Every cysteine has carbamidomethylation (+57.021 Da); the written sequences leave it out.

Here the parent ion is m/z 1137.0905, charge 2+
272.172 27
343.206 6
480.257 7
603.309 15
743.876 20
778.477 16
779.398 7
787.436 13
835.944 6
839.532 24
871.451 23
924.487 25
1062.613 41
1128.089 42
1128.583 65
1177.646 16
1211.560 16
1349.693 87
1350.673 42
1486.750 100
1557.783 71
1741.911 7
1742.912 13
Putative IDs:
1) GVEFVALAHGDDKAVANVHAPR	fairly high, 90%
Monoisotopic mass: 2272.1713 Da
Backbone bonds with an ion: 9 of 21
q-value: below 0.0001
Taxon: Pseudomonas putida
Precursor neutral mass: 2272.166 Da
What each peak is:
272.17: y2
343.21: y3
1062.61: y10
1177.65: y11
1349.69: y13
1486.75: y14
743.88: y14++
1557.78: y15
779.40: y15++
835.94: y16++
1741.91: y17
871.45: y17++
603.31: b6
787.44: b8
924.49: b9
1211.56: b12
1128.09: prec-H2O++
1128.58: prec-NH3++
1742.91: y17 isotope

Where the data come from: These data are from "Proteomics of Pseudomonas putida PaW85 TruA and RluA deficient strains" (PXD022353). Source organism: Pseudomonas putida KT2440. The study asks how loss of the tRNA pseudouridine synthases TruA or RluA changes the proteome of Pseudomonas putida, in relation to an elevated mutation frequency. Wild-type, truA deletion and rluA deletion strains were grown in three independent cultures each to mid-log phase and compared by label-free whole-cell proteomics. Sample details: strain: PaW85 (KT2440 isogenic); material: whole cells; genotype: rluA deletion; medium: M9 glucose + casamino acids; time: mid-log phase. The digestion used trypsin. Acquisition instrument: LTQ Orbitrap XL.